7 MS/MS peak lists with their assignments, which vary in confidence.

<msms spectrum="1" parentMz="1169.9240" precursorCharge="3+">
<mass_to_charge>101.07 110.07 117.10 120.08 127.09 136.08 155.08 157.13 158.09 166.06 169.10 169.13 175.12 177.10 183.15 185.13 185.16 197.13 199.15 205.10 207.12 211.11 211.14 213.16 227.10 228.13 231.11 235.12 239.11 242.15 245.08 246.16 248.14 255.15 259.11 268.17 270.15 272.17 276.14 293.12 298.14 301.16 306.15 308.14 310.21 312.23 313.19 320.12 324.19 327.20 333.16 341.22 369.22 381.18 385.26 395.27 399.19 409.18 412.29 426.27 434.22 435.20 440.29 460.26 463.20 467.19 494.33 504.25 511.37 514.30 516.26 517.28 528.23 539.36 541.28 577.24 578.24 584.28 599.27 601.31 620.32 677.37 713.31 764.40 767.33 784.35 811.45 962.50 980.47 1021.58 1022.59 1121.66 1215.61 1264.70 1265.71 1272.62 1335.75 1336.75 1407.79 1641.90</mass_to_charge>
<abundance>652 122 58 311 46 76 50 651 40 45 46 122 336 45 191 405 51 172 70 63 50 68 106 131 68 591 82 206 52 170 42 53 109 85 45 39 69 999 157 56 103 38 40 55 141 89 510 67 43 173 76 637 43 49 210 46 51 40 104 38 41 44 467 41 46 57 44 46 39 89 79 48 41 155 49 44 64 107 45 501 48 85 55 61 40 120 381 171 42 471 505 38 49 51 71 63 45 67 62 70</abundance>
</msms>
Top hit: VQLVVPEATEANAPVLLVY[+79.9663]EGPSSPTSYEIPR selected as M+2
ID confidence: about even, 60%
Other contenders: VQLVVPEATEANAPVLLVYEGPSS[+79.9663]PTSYEIPR selected as M+2 (less likely, 15%); VQLVVPEAT[+79.9663]EANAPVLLVYEGPSSPTSYEIPR selected as M+2 (less likely, 10%)
Same sequence; the site is what is uncertain.
Taxon: Neurospora crassa | Observed mass: 3506.750 Da (M+2 peak)
Ion assignments (first sequence):
mz,ion
101.07,imm. Q
136.08,imm. Y
158.09,y(1)-NH3
175.12,y(1)
211.11,b(2)-NH3
228.13,b(2)
255.15,y(2)-NH3
268.17,int APV
272.17,y(2)
298.14,int PEA
310.21,int PVL
312.23,int LVV
324.19,b(3)-NH3
341.22,b(3)
385.26,y(3)
399.19,int PEAT
412.29,a(4)
440.29,b(4)
514.30,y(4)
516.26,y(9)-H2O(2+)
528.23,int PEATE
539.36,b(5)
599.27,int PEATEA
677.37,y(5)
764.40,y(6)
962.50,y(8)
1215.61,y(11)-H2O
1272.62,y(12)-H2O

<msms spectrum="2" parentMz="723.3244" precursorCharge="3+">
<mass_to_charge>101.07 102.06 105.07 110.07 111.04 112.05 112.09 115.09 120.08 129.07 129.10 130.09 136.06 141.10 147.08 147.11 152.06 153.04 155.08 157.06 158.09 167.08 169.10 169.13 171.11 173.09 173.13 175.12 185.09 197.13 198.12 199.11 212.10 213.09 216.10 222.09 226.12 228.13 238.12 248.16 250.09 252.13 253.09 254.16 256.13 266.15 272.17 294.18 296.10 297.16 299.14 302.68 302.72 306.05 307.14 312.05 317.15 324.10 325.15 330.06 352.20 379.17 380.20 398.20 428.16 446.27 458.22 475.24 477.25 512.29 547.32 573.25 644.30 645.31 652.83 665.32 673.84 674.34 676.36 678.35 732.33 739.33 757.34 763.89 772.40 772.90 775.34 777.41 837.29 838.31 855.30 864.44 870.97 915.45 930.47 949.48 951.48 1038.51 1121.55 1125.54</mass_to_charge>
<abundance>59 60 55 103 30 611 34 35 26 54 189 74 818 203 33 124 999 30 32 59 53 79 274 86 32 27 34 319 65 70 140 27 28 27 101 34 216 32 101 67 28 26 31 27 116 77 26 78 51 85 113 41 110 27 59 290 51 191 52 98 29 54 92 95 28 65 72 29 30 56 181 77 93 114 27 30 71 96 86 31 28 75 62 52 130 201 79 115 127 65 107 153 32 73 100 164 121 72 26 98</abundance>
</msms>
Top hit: RSMT[+79.9663]DTTPASSSSTETSALR selected as M+2
ID confidence: less likely, 25%
Other contenders: RSMTDTT[+79.9663]PASSSSTETSALR selected as M+2 (less likely, 25%); RS[+79.9663]MTDTTPASSSSTETSALR selected as M+2 (less likely, 25%); RSMTDT[+79.9663]TPASSSSTETSALR selected as M+2 (less likely, 10%)
Same sequence; the site is what is uncertain.
Taxon: Neurospora crassa | Observed mass: 2166.951 Da (M+2 peak)
Ion assignments (first sequence):
mz,ion
102.06,imm. E
112.09,imm. R-NH3
158.09,y(1)-NH3
175.12,y(1)
428.16,b(7)-H2O(2+)
446.27,y(4)
458.22,b(4)-H3PO4
547.32,y(5)
573.25,b(5)-H3PO4
676.36,y(6)
775.34,b(7)-H3PO4
777.41,y(7)
855.30,b(7)-H2O
864.44,y(8)
951.48,y(9)
1038.51,y(10)
1125.54,y(11)

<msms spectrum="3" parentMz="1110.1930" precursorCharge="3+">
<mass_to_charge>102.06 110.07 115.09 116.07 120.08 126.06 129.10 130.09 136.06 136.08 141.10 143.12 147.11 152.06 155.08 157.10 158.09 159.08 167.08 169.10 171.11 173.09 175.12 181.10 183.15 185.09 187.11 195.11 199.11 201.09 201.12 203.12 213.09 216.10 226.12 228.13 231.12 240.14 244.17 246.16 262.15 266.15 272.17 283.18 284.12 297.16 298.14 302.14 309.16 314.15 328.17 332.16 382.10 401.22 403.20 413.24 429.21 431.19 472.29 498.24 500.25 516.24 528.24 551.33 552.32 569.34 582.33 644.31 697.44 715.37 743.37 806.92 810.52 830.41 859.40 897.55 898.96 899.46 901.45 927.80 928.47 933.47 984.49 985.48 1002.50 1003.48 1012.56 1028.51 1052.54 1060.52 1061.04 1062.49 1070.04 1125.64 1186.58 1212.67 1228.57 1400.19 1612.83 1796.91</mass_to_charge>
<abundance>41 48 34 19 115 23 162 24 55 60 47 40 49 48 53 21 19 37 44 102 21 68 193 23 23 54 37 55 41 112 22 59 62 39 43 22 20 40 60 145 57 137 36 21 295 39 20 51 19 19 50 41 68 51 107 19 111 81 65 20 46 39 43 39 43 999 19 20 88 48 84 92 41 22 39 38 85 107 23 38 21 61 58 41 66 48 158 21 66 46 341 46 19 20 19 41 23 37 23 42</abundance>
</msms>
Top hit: AET[+79.9663]FPPAYSAGVSATPSPSSESNNSLKPPLSR selected as M+2
ID confidence: more likely than not, 65%
Other contenders: AETFPPAYS[+79.9663]AGVSATPSPSSESNNSLKPPLSR selected as M+2 (less likely, 20%); AETFPPAYSAGVSAT[+79.9663]PSPSSESNNSLKPPLSR selected as M+2 (less likely, 10%)
Same sequence; the site is what is uncertain.
Taxon: Neurospora crassa | Observed mass: 3327.557 Da (M+2 peak)
Ion assignments (first sequence):
mz,ion
102.06,imm. E
120.08,imm. F
129.10,int GV-CO
136.08,imm. Y
141.10,int PA-CO
157.10,int GV
158.09,y(1)-NH3
159.08,int SA
167.08,int PS-H2O
169.10,int PA
171.11,int TP-CO
173.09,a(2)
175.12,y(1)
181.10,int TP-H2O
185.09,int PS
187.11,int VS
195.11,int PP
199.11,int TP
201.09,b(2)
201.12,int SL
216.10,int SAG
228.13,y(4)-NH3(2+)
262.15,y(2)
266.15,int PPA
284.12,b(3)-H3PO4
332.16,int PAY
382.10,b(3)
429.21,int PPAY
431.19,b(4)-H3PO4
472.29,y(4)
516.24,int PPAYS
528.24,b(5)-H3PO4
551.33,y(5)-H2O
552.32,y(5)-NH3
569.34,y(5)
697.44,y(6)
806.92,y(15)(2+)
810.52,y(7)
859.40,b(8)-H3PO4
897.55,y(8)
898.96,y(17)(2+)
899.46,y(17)(2+)+i
1028.51,y(20)(2+)
1125.64,y(10)
1212.67,y(11)
1612.83,y(15)
1796.91,y(17)

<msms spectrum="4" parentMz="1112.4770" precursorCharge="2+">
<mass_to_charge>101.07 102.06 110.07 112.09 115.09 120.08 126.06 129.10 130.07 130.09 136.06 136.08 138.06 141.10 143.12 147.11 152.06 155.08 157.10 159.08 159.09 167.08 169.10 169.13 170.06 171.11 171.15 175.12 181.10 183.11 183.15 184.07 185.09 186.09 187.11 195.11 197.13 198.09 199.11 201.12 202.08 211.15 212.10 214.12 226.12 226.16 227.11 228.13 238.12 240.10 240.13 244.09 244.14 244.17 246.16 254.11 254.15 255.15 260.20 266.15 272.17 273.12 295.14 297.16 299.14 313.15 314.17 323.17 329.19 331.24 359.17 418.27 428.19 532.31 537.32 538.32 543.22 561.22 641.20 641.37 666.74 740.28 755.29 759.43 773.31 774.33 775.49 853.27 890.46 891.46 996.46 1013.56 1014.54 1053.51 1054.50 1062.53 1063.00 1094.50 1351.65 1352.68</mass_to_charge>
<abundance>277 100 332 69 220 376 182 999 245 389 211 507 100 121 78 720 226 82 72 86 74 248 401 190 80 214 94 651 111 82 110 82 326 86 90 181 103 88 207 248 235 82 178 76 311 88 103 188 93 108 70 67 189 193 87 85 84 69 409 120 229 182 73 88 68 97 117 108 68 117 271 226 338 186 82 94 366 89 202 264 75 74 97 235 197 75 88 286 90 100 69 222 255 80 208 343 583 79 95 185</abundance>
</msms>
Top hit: SRDS[+79.9663]DETPSNYMGGINSALK selected as M+2
ID confidence: more likely than not, 65%
Other contenders: SRDSDET[+79.9663]PSNYMGGINSALK selected as M+2 (less likely, 25%); S[+79.9663]RDSDETPSNYMGGINSALK selected as M+2 (less likely, 5%)
Same sequence; the site is what is uncertain.
Taxon: Neurospora crassa | Observed mass: 2222.939 Da (M+2 peak)
Ion assignments (first sequence):
mz,ion
102.06,imm. E
112.09,imm. R-NH3
129.10,y(1)-H2O
130.09,y(1)-NH3
136.08,imm. Y
147.11,y(1)
228.13,int GGI
244.14,b(2)
260.20,y(2)
273.12,int NSA
331.24,y(3)
359.17,b(3)
418.27,y(4)
428.19,b(4)-H3PO4
532.31,y(5)
543.22,b(5)-H3PO4
641.20,b(5)
666.74,b(11)(2+)
740.28,b(14)-H3PO4(2+)
759.43,y(8)
773.31,b(7)-H3PO4
853.27,b(7)-H2O
890.46,y(9)
891.46,y(9)+i
1351.65,y(13)

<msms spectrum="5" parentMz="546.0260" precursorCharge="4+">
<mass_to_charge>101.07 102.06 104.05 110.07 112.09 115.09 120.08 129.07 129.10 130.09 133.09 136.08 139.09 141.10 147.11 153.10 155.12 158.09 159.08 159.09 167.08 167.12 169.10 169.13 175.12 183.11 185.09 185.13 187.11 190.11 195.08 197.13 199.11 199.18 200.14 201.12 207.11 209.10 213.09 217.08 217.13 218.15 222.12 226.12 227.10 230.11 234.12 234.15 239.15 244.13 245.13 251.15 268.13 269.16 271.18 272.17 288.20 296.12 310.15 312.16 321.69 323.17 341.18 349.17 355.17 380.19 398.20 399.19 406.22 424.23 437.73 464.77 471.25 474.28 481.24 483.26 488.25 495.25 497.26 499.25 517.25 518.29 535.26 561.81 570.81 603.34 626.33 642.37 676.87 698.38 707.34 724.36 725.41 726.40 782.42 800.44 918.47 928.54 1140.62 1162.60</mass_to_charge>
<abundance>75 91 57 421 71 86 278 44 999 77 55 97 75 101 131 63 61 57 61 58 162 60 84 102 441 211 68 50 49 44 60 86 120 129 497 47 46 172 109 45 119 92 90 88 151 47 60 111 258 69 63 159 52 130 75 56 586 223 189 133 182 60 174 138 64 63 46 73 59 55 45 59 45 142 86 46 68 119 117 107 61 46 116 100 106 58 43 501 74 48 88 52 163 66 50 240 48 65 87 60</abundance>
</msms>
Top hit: AHTPQPPFVARPPS[+79.9663]VNDIR selected as M+2
ID confidence: almost certain, 99%
Bond coverage: 5 of 18 | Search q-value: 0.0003 | Taxon: Neurospora crassa | Observed mass: 2180.075 Da (M+2 peak)
Ion assignments:
mz,ion
101.07,imm. Q
110.07,imm. H
112.09,imm. R-NH3
120.08,imm. F
158.09,y(1)-NH3
175.12,y(1)
209.10,b(2)
268.13,b(5)(2+)
271.18,y(2)-NH3
288.20,y(2)
310.15,b(3)
323.17,int PQP
474.28,int FVAR
517.25,b(5)-H2O
518.29,y(9)-H3PO4(2+)
535.26,b(5)
603.34,y(11)-H3PO4(2+)
676.87,y(12)-H3PO4(2+)
725.41,y(13)-H3PO4(2+)

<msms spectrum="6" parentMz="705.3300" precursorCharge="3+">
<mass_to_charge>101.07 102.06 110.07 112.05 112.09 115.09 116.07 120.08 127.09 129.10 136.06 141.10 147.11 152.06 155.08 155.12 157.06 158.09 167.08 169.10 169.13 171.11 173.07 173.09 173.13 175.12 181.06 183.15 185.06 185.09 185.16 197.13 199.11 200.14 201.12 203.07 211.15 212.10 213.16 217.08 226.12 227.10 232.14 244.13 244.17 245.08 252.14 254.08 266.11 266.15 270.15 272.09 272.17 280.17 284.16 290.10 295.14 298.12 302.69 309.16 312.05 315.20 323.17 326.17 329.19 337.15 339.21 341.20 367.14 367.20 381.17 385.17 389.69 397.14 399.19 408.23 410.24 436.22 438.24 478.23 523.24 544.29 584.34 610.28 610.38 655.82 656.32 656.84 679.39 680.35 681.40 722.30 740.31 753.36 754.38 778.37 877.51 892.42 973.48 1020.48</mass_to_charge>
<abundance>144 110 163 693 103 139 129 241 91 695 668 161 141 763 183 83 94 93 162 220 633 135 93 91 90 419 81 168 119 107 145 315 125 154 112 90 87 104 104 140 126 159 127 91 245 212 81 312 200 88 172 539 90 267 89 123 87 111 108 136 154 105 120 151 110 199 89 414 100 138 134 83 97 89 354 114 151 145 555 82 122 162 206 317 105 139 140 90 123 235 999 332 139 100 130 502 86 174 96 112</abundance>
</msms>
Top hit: DEST[+79.9663]PEVPVSDPVPPTAAPK selected as M+1
ID confidence: about even, 40%
Other contenders: DESTPEVPVS[+79.9663]DPVPPTAAPK selected as M+1 (less likely, 25%); DES[+79.9663]TPEVPVSDPVPPTAAPK selected as M+1 (less likely, 10%)
Same sequence; the site is what is uncertain.
Observed mass: 2112.968 Da (M+1 peak)
Ion assignments (first sequence):
mz,ion
102.06,imm. E
129.10,y(1)-H2O
147.11,y(1)
217.08,a(2)
244.17,y(2)
245.08,b(2)
284.16,y(6)-NH3(2+)
315.20,y(3)
341.20,y(7)(2+)
584.34,y(6)
681.40,y(7)
740.31,b(7)-H3PO4
877.51,y(9)

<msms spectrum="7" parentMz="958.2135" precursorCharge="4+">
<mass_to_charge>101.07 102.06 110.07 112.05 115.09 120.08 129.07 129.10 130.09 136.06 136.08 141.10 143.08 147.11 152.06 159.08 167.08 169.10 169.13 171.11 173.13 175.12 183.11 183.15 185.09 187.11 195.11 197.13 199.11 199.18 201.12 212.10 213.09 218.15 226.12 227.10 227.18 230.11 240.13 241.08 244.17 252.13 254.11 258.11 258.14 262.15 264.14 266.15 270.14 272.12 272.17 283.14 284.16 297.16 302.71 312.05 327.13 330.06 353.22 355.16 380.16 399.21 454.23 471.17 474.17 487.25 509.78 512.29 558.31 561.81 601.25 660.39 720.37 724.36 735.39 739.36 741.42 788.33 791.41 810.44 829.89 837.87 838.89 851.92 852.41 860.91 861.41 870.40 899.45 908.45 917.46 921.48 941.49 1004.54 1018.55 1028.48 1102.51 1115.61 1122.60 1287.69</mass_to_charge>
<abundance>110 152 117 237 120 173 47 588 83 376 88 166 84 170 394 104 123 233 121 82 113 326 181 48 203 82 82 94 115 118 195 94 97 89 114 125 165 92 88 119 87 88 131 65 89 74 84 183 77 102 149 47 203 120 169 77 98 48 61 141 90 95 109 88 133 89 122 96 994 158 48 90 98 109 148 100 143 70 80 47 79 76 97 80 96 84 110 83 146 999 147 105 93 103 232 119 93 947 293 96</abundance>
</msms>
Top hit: VTTPAADVPSHT[+79.9663]PDQEEQAVSTTVTAPPSVASTTSIR selected as M+1
ID confidence: less likely, 20%
Other contenders: VTT[+79.9663]PAADVPSHTPDQEEQAVSTTVTAPPSVASTTSIR selected as M+1 (less likely, 15%); VTTPAADVPS[+79.9663]HTPDQEEQAVSTTVTAPPSVASTTSIR selected as M+1 (less likely, 15%)
Same sequence; the site is what is uncertain.
Observed mass: 3828.825 Da (M+1 peak)
Ion assignments (first sequence):
mz,ion
101.07,imm. Q
102.06,imm. E
110.07,imm. H
173.13,a(2)
175.12,y(1)
183.11,b(2)-H2O
201.12,b(2)
240.13,int PAA
252.13,int TPA-H2O
258.11,int AAD
258.14,int AVS
266.15,int APP
270.14,int TPA
284.16,b(3)-H2O
355.16,int PAAD
454.23,int PAADV
509.78,y(10)(2+)
558.31,y(11)(2+)
735.39,y(7)
1018.55,y(10)
1028.48,b(20)-H3PO4(2+)
1115.61,y(11)
1287.69,y(13)

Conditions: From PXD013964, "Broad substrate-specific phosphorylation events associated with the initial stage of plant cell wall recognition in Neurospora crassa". Origin (species): Neurospora crassa. Proteolytic enzyme: trypsin. Instrument used: Q Exactive.